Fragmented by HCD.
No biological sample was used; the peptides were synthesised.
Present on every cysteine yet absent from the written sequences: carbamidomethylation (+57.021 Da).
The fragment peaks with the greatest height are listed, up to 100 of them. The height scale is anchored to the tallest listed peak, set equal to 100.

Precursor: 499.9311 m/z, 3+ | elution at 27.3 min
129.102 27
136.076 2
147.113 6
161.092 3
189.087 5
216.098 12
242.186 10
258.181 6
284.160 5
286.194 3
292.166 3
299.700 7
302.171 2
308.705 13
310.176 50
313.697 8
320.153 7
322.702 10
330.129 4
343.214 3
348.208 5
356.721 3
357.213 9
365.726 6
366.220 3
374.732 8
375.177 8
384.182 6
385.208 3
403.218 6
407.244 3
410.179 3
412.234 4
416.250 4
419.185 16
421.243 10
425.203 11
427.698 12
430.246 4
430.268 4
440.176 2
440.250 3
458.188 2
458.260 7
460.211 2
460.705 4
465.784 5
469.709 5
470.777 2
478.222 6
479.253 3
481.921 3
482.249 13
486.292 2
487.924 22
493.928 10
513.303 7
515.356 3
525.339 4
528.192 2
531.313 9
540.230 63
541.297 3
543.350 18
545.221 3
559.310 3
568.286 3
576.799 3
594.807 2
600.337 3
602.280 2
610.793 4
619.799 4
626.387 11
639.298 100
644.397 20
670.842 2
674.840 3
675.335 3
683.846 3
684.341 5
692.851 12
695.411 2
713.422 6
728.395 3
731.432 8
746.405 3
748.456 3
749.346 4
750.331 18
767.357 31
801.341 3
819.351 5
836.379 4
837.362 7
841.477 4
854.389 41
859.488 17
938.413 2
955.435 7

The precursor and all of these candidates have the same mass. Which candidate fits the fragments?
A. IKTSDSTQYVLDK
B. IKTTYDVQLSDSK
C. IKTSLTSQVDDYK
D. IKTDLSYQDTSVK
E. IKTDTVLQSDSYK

Choose C, IKTSLTSQVDDYK. Matching b and y ions: 4 for A, 3 for B, 23 for C, 4 for D and 7 for E.

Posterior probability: 99%
Matched peaks: 639.298 y5 | 540.230 y4 | 310.176 y2 | 854.389 y7 | 767.357 y6 | 129.102 y1-H2O | 644.397 b6 | 750.331 y6-NH3 | 543.350 b5 | 859.488 b8 | 419.185 y7-NH3^2 | 692.851 y12^2 | 427.698 y7^2 | 216.098 int(SQ) | 626.387 b6-H2O | 425.203 y3 | 421.243 b8-H2O^2 | 493.928 p-H2O^3 | 242.186 b2 | 322.702 b6^2 | 357.213 b7-H2O^2 | 375.177 y6-H2O^2 | 313.697 b6-H2O^2 | 731.432 b7 | 955.435 y8 | 320.153 y5^2 | 837.362 y7-NH3 | 384.182 y6^2 | 478.222 y8^2 | 147.113 y1 | 713.422 b7-H2O | 403.218 int(TSLT) | 684.341 y12-NH3^2 | 284.160 int(TSL-H2O) | 189.087 int(TS) | 469.709 y8-NH3^2 | 841.477 b8-H2O | 525.339 b5-H2O | 430.246 b8^2 | 330.129 int(VDD) | 749.346 y6-H2O | 619.799 y11-H2O^2 | 836.379 y7-H2O | 430.268 b4 | 366.220 b7^2 | 161.092 int(TS-CO) | 683.846 y12-H2O^2 | 515.356 a5 | 292.166 y2-H2O | 594.807 b11^2 | 302.171 int(TSL) | 136.076 imm(Y) | 458.188 int(QVDD) | 470.777 b9-H2O^2 | 938.413 y8-NH3